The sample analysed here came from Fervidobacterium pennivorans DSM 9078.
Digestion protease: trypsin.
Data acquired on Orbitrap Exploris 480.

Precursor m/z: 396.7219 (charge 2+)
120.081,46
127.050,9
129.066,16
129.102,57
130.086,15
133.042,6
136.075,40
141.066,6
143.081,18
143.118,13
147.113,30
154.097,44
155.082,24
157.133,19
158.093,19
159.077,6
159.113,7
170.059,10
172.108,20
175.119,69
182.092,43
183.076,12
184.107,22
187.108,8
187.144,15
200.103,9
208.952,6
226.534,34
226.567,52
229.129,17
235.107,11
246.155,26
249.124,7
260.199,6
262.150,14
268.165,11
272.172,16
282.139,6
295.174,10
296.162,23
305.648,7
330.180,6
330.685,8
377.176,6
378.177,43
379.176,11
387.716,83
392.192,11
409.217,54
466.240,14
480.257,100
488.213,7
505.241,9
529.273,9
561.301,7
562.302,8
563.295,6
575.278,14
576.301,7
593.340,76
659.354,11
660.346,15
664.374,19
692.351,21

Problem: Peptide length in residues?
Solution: 7 residues in total.

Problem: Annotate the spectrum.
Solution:
m/z 175.119: y(1) +R
m/z 246.155: y(2) +A
m/z 409.217: y(3) +Y
m/z 480.257: y(4) +A
m/z 593.340: y(5) +L
m/z 664.374: y(6) +A
m/z 200.103: b(2) +QA
m/z 158.093: y(1)-NH3
m/z 229.129: y(2)-NH3
m/z 392.192: y(3)-NH3
m/z 182.092: b(2)-H2O
m/z 183.076: b(2)-NH3
m/z 295.174: b(3)-H2O
m/z 296.162: b(3)-NH3
m/z 529.273: b(5)-H2O
m/z 172.108: a(2)
m/z 387.716: p-H2O++
m/z 235.107: internal-AY
m/z 136.075: immonium Y

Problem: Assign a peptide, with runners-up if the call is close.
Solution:
* QALAYAR 0.99

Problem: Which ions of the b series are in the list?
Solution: b2.

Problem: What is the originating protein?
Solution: Cell envelope-related function transcriptional attenuator common domain protein (Ferpe_0736, H9UBG3), residues 202 to 208 (not unique: other genes encoding it, 1).

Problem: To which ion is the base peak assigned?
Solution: Assignment for m/z 480.257: y(4), i.e. the last 4 residues (AYAR), charge 1+.